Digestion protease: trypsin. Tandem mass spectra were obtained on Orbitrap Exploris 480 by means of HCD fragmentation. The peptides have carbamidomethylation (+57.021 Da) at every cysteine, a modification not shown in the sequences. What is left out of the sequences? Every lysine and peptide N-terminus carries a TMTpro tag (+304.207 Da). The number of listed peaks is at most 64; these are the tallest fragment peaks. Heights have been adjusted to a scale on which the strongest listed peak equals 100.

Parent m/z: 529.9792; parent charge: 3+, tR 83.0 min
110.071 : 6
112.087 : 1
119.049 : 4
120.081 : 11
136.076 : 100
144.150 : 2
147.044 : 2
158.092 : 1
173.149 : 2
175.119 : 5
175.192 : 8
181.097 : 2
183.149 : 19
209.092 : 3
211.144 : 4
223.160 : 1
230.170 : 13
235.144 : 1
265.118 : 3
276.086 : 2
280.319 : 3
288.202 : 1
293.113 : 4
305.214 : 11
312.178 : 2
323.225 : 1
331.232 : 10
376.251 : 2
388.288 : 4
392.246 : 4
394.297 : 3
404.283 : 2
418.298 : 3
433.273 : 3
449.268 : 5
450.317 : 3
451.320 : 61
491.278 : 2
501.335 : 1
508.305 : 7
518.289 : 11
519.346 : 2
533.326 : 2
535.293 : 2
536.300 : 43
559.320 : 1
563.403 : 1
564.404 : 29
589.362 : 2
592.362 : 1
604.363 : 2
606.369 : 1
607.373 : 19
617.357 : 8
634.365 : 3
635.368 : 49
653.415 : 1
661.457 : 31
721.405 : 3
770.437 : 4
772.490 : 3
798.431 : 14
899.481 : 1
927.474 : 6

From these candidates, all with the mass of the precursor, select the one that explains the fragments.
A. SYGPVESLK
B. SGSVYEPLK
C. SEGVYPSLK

B, i.e. SGSVYEPLK. The matched b and y ions number 3 for A, 10 for B and 3 for C.

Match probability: 0.99
Peaks accounted for: Imm-Y = 136.076, int(PL-CO) = 183.149, int(PL) = 211.144, int(YE-CO) = 265.118, int(YE) = 293.113, intact tag = 305.214, y3++ = 331.232, b1 = 392.246, b2 = 449.268, y1 = 451.320, a3 = 508.305, b3-H2O = 518.289, b3 = 536.300, y2 = 564.404, a4 = 607.373, b4-H2O = 617.357, b4 = 635.368, y3 = 661.457, a5 = 770.437, y4-H2O = 772.490, b5 = 798.431, a6 = 899.481, b6 = 927.474